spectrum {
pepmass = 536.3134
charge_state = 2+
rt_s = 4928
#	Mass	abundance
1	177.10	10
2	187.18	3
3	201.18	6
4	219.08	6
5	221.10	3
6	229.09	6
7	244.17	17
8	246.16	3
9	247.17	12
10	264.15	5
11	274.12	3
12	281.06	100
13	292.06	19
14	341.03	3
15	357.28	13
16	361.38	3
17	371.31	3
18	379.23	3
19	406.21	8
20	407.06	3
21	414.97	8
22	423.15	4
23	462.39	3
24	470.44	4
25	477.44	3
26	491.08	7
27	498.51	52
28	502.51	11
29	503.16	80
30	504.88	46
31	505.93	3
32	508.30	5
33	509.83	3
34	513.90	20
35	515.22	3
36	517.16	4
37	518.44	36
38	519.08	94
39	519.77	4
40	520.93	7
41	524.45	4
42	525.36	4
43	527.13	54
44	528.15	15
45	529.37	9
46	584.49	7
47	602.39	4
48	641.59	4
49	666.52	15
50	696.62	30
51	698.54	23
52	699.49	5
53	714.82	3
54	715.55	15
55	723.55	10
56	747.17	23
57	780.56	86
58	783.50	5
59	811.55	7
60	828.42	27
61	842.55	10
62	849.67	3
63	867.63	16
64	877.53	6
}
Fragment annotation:
177.10: a1
244.17: y2
264.15: a2
274.12: b2-H2O
292.06: b2
357.28: y3
406.21: b4
470.44: y4
503.16: b5
527.13: precursor-H2O^2
602.39: b6
666.52: y6
715.55: b7
723.55: y7
780.56: y8
828.42: b8
867.63: y9
Possible peptides:
1. [Carbamidomethyl]-FSGGPVIIPK | 60%

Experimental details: Taxonomy: Bacillus subtilis subsp. subtilis str. 168. Experimental condition: strain: 168 trp+; material: cells; extract: trypsin digest; method: LTQ Orbitrap Elite, CID. Digested with trypsin. How were the ions fragmented? By CID. Low-resolution MS/MS; allow 0.5 m/z on fragment masses.